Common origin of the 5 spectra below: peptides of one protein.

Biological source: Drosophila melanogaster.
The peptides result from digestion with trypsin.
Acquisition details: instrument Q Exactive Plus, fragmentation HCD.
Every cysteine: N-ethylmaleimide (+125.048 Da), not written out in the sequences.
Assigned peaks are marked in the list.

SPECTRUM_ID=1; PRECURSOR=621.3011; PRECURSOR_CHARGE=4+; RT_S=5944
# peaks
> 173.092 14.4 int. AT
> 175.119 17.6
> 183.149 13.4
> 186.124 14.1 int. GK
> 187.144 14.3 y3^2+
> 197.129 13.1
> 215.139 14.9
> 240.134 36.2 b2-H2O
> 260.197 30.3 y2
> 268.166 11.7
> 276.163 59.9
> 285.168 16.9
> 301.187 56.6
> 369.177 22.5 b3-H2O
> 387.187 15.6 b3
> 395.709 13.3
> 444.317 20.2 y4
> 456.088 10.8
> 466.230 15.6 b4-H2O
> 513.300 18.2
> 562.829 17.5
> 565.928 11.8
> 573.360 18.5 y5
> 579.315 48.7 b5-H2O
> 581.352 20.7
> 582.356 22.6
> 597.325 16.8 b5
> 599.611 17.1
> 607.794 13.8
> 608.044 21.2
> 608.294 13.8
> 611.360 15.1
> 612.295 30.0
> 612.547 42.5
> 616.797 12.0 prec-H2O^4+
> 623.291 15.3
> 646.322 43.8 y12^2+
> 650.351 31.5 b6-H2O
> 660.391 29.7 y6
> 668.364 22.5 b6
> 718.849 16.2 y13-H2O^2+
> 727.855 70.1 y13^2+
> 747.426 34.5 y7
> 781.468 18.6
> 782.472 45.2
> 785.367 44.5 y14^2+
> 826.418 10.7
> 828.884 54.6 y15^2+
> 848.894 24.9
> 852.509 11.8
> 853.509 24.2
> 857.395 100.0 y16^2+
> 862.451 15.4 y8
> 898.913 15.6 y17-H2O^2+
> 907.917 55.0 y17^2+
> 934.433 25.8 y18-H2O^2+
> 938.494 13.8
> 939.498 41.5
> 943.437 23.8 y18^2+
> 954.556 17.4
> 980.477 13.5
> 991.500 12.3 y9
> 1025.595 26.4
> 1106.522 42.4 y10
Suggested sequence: EKEPIATGSDYGKDEDSSEALLK
Conf.: very high
Lower-ranked matches: -

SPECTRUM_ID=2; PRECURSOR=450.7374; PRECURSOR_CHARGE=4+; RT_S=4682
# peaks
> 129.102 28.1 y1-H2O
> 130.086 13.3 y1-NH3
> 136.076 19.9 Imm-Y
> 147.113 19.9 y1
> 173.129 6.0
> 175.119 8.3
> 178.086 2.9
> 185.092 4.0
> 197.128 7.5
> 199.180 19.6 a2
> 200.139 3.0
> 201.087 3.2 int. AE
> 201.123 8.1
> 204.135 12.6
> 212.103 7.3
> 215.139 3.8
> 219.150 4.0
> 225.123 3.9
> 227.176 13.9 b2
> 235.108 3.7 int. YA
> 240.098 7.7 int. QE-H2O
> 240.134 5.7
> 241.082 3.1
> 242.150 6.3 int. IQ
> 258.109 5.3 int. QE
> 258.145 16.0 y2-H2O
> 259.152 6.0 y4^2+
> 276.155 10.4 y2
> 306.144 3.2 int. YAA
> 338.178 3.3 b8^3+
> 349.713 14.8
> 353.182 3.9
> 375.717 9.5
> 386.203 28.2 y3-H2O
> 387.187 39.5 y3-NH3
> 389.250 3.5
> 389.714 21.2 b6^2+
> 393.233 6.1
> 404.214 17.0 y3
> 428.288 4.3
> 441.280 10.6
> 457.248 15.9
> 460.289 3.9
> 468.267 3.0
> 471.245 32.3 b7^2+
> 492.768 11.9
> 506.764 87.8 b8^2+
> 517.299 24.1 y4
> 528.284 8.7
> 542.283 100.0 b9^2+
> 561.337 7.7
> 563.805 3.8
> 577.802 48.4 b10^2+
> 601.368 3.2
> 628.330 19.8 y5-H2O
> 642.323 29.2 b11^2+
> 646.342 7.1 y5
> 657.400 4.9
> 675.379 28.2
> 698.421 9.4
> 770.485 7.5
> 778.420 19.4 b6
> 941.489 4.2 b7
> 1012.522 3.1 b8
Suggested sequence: LLEREHYAAAEIQEK
Conf.: very high
Lower-ranked matches: -

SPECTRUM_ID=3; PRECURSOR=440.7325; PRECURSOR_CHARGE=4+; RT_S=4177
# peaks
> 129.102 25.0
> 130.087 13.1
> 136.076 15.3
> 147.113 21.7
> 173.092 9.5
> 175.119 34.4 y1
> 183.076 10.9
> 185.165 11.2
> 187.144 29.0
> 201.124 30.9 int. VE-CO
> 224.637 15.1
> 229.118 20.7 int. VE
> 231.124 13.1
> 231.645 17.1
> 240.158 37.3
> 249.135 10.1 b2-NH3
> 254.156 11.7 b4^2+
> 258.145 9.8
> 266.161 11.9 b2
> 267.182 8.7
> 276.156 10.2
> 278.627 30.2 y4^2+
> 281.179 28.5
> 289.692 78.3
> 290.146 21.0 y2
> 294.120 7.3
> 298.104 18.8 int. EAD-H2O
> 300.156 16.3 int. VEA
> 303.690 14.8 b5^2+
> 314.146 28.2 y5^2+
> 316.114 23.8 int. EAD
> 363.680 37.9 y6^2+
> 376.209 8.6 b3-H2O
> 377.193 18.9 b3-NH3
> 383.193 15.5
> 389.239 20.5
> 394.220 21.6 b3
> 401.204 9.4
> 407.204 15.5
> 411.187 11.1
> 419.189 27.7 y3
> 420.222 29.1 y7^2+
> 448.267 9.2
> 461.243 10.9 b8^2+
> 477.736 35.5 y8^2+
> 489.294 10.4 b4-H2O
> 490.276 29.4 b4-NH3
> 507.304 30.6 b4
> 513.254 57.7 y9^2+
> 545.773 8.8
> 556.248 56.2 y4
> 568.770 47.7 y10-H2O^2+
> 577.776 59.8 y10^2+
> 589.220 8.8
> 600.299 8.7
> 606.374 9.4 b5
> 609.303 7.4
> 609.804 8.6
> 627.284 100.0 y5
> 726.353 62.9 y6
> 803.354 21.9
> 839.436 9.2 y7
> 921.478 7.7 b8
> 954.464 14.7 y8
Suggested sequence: KHQLVEADIVAHEDR
Conf.: very high
Lower-ranked matches: -

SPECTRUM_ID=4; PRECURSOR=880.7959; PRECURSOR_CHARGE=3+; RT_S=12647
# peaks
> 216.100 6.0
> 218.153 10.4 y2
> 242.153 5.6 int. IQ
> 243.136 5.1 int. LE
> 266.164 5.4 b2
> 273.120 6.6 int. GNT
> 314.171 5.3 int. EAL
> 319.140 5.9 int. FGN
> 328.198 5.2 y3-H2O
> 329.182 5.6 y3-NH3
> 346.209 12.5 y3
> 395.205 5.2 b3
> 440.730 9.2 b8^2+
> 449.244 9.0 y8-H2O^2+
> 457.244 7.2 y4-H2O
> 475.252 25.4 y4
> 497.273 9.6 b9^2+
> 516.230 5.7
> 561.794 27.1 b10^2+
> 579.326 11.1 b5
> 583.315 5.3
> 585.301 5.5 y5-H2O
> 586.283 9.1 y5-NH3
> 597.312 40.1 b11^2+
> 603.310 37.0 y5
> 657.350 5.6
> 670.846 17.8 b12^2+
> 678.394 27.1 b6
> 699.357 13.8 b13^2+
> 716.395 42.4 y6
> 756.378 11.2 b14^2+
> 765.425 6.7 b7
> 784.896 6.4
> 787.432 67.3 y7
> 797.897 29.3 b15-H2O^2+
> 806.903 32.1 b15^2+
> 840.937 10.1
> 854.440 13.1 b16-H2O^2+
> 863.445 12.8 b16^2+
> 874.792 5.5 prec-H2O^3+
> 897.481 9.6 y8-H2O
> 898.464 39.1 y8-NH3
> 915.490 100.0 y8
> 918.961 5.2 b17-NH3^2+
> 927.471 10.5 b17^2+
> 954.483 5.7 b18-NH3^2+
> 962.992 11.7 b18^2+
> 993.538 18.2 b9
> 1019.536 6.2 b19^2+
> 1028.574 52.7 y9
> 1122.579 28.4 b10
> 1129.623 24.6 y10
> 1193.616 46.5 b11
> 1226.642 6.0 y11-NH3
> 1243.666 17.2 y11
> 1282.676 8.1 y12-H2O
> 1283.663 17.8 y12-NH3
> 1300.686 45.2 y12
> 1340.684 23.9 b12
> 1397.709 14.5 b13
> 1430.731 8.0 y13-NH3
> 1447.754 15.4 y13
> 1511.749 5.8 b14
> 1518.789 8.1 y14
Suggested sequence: KHEALVSDLEAFGNTIQALQEQAK
Conf.: very high
Lower-ranked matches: -

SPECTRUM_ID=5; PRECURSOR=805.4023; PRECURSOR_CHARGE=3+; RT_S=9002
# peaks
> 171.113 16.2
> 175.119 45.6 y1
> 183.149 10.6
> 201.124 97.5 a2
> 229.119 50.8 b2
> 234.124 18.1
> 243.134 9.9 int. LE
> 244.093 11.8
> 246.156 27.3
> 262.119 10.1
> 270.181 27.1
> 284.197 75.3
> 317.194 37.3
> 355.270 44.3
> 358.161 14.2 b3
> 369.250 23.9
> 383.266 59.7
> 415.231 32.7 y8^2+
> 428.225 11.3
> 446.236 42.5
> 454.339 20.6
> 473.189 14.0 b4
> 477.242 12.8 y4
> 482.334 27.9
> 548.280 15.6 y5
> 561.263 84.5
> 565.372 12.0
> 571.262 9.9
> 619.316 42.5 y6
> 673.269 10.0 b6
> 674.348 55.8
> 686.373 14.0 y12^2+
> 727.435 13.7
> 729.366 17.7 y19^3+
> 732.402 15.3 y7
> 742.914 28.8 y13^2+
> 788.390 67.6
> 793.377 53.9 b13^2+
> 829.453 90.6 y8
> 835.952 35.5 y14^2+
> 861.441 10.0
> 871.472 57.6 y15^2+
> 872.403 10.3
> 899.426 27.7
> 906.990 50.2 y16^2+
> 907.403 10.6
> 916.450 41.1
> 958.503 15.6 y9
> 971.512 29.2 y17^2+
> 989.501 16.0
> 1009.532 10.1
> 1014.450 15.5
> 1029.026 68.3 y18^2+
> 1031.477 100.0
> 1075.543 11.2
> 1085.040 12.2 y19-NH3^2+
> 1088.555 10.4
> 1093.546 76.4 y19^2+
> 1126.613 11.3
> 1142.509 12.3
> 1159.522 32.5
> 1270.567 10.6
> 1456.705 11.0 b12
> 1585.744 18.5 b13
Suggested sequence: DLEDEAAWIREKEPIAASTNR
Conf.: very high
Lower-ranked matches: -

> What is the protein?
Spectrin alpha chain (alpha-Spec, P13395).